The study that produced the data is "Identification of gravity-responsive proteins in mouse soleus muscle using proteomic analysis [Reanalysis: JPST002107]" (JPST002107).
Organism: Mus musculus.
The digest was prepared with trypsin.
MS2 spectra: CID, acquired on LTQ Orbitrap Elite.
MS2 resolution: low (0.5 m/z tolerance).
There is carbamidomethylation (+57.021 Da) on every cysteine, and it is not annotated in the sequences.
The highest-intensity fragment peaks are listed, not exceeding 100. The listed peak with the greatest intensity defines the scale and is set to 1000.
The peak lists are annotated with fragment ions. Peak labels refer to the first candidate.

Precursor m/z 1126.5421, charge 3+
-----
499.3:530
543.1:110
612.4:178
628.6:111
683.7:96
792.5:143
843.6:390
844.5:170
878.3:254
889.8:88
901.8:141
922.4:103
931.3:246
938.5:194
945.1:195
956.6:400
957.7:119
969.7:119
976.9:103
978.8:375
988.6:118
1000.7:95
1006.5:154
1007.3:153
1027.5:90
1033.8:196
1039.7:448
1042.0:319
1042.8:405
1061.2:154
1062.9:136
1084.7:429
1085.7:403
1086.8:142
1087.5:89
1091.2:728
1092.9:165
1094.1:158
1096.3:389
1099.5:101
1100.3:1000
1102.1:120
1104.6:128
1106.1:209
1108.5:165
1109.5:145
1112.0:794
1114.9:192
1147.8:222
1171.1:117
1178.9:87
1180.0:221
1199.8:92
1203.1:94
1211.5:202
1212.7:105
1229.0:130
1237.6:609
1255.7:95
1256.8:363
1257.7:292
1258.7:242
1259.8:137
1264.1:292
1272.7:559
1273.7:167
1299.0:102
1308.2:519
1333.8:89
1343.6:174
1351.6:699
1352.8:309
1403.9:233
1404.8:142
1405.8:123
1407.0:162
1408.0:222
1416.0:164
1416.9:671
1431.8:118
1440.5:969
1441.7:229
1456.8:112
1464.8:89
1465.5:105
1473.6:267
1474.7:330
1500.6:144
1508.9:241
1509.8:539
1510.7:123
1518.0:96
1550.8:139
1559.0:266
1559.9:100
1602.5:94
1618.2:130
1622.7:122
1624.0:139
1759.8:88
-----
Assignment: unknown
Precursor neutral mass: 3376.604 Da